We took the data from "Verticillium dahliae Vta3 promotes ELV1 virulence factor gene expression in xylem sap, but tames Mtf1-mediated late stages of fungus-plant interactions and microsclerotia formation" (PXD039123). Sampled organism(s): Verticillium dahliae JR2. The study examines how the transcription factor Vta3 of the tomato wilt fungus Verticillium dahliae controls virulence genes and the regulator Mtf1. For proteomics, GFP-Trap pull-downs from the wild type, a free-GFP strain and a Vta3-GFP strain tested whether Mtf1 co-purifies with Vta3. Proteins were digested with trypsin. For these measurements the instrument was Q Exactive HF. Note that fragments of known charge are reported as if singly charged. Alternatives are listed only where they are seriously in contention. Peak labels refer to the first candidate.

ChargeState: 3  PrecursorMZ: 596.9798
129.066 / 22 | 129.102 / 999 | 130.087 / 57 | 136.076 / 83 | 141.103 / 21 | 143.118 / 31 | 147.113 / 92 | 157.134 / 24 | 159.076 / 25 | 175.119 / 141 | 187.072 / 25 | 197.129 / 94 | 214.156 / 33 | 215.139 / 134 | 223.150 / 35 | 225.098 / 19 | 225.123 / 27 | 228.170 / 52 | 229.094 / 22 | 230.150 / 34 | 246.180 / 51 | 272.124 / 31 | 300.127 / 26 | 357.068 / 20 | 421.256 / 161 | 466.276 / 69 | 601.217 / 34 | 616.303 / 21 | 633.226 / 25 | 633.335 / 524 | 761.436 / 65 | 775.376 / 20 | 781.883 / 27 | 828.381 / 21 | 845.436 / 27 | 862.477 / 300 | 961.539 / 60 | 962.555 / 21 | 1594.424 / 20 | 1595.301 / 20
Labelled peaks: y1 = 175.12; y3 = 421.26; y5 = 633.34; y6 = 761.44; y7 = 862.48; y8 = 961.54; y15^2 = 845.44; b2 = 228.17; b8 = 828.38; y5-17 = 616.30
Possible identities:
#1 VKDADNNAVTKPDFVR (confident)
Formula: C77H125N23O26
Calculated monoisotopic mass: 1787.9166 Da
Cleavages seen: 8 of 15
Protein's organism: Verticillium dahliae
Precursor neutral mass: 1787.918 Da
Stretches of unproven order: D3-A8, P12-D13, F14-V15